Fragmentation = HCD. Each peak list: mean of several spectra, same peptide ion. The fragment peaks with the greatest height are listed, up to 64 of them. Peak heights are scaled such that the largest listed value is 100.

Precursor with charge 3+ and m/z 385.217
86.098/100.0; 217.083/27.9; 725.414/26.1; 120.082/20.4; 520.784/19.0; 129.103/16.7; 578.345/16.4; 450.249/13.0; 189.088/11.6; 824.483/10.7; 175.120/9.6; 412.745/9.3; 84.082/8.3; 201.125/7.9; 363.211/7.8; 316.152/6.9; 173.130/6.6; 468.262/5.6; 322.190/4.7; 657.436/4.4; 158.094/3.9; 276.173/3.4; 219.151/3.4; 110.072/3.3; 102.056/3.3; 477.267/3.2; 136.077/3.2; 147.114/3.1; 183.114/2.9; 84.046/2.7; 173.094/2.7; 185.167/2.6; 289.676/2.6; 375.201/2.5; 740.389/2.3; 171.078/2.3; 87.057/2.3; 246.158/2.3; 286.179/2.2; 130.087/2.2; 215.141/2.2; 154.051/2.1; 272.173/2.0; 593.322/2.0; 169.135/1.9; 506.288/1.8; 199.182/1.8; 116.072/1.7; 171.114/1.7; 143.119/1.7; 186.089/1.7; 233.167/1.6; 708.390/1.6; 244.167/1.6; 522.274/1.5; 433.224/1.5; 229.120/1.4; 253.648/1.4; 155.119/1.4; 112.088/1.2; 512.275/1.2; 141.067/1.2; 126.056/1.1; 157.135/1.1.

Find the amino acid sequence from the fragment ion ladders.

Precursor m/z 385.217 at 3+ works out to 1152.629 Da neutral mass.

y-ion ladder, read starting at the C-terminus, from H2O plus a proton (19.018):
y1 175.120: +156.102 = R
y2 322.190: +147.070 = F
y3 450.249: +128.059 = Q
y4 578.345: +128.096 = K
y5 725.414: +147.069 = F
y6 824.483: +99.069 = V
From: last y ion; to: whole peptide (MH+); difference: 329.15 = unidentified residues

Reading, N- to C-terminus: (329.15 Da)VFKQFR (unresolved stretches are given as masses).

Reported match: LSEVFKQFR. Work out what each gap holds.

329.15 = LSE (calculated 329.159)
The whole peptide comes to 1152.629 Da, against 1152.629 measured.

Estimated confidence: confident, 99%
Ion assignments: immonium E-H2O at 84.046; immonium K-NH3 at 84.082; immonium L/I at 86.098; immonium E at 102.056; immonium R-NH3 at 112.088; immonium F at 120.082; y1-NH3 at 158.094; a2 at 173.130; y1 at 175.120; b2-H2O at 183.114; int. SE-CO at 189.088; b2 at 201.125; int. SE at 217.083; int. EV at 229.120; int. FK at 276.173; y4(2+) at 289.676; int. SEV at 316.152; y2 at 322.190; y5(2+) at 363.211; y6(2+) at 412.745; y3-NH3 at 433.224; y3 at 450.249; y7-H2O(2+) at 468.262; y7(2+) at 477.267; y8-NH3(2+) at 512.275; y8(2+) at 520.784; y4 at 578.345; y5-NH3 at 708.390; y5 at 725.414; y6 at 824.483